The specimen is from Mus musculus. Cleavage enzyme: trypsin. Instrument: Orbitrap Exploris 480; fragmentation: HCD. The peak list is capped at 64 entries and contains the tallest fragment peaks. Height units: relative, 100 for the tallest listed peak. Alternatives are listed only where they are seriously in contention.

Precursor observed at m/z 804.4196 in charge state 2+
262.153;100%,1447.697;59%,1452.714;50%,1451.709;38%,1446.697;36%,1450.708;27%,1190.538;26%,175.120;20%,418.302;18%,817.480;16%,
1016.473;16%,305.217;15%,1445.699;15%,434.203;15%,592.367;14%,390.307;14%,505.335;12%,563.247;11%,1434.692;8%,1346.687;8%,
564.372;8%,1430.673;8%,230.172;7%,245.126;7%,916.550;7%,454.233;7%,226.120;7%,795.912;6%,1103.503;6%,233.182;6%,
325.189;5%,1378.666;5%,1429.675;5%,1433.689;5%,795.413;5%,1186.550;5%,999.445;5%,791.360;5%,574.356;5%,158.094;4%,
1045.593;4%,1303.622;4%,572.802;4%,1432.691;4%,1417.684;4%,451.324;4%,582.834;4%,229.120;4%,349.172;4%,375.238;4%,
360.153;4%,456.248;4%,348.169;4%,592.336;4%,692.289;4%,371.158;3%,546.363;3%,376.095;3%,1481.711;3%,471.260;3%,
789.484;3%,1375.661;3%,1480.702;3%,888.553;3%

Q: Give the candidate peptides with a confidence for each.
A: (tmtpro)-ISSPQVEEGDSR, 0.99

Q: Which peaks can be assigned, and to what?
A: 175.120 = y1 | 262.153 = y2 | 434.203 = y4 | 563.247 = y5 | 692.289 = y6 | 791.360 = y7 | 1016.473 = y9 | 1103.503 = y10 | 1190.538 = y11 | 418.302 = b1 | 505.335 = b2 | 592.367 = b3 | 817.480 = b5 | 916.550 = b6 | 1045.593 = b7 | 1346.687 = b10 | 158.094 = y1-NH3 | 245.126 = y2-NH3 | 360.153 = y3-NH3 | 999.445 = y9-NH3 | 574.356 = b3-H2O | 390.307 = a1 | 564.372 = a3 | 789.484 = a5 | 888.553 = a6 | 795.413 = prec-H2O 2+ | 795.912 = prec-NH3 2+ | 226.120 = int(PQ) | 229.120 = int(VE) | 325.189 = int(PQV) | 454.233 = int(PQVE) | 305.217 = tag ion

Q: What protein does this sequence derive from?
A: Wee1-like protein kinase (Wee1, P47810), residues 469 to 480.

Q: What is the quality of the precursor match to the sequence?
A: Calc. m/z 804.4134, error +7.7 ppm.

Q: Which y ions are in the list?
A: y1, y2, y4, y5, y6, y7, y9, y10 and y11.